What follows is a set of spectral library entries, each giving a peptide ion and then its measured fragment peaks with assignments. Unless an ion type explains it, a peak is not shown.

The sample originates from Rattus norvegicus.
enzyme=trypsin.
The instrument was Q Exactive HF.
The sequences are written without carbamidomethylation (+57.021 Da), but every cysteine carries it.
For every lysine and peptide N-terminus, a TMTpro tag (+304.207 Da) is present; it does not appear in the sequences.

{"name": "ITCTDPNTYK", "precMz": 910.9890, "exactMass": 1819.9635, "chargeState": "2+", "msms": [[305.214, 18, "intact tag"], [390.304, 20, "a1"], [418.299, 62, "b1"], [451.320, 23, "y1"], [519.346, 10, "b2"], [614.383, 14, "y2"], [679.377, 7, "b3"], [715.432, 12, "y3"], [780.424, 8, "b4"], [895.451, 82, "b5"], [926.526, 100, "y5"], [1041.554, 8, "y6"], [1106.547, 8, "b7"], [1142.602, 5, "y7"], [1189.580, 3, "b8-H2O"], [1207.596, 6, "b8"], [1284.626, 7, "y8-H2O"], [1302.631, 5, "y8"], [1403.679, 15, "y9"], [1820.970, 92, "parent"]]}
Confidence: confident